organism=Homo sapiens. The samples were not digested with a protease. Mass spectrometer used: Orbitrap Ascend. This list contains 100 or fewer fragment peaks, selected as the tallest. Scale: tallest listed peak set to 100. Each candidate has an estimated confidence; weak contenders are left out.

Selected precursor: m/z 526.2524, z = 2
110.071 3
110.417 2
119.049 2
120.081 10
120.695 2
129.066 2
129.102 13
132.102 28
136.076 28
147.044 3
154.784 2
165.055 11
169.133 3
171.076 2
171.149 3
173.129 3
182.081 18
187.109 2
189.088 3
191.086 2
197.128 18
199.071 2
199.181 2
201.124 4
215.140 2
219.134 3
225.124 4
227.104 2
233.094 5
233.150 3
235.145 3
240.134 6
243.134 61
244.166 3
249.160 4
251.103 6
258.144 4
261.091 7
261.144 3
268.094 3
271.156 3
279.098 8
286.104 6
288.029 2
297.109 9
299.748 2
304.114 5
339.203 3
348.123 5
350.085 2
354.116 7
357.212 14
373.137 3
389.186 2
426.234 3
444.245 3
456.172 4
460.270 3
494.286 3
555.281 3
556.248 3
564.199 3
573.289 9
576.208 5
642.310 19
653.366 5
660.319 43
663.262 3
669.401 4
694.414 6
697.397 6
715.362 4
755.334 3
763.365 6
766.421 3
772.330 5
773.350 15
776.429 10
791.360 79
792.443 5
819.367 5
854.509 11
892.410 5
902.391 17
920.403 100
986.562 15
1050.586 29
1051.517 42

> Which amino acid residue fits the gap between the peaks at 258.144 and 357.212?
The spacing comes out at 99.068. That corresponds to valine (V), residue mass 99.068.

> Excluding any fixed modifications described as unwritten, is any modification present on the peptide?
No, nothing to report.

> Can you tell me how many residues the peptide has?
9 residues.

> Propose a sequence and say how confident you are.
  KEVSESMEL (almost certain)

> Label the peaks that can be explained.
y1 132.102
y2 261.144
b2 258.144
b3 357.212
b4 444.245
b5 573.289
b6 660.319
b7 791.360
b8 920.403
y2-H2O 243.134
b2-H2O 240.134
b3-H2O 339.203
b4-H2O 426.234
b5-H2O 555.281
b6-H2O 642.310
b7-H2O 773.350
b8-H2O 902.391
a7 763.365
a8 892.410
VS internal 187.109
ME-CO internal 233.094
ME internal 261.091
SES-H2O internal 286.104
SES internal 304.114
ESM internal 348.123

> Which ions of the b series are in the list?
b2, b3, b4, b5, b6, b7 and b8.

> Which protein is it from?
Eukaryotic translation initiation factor 5B (EIF5B, O60841), residues 461 to 469.

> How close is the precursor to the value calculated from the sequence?
Computed m/z 526.2524, giving -0.1 ppm error.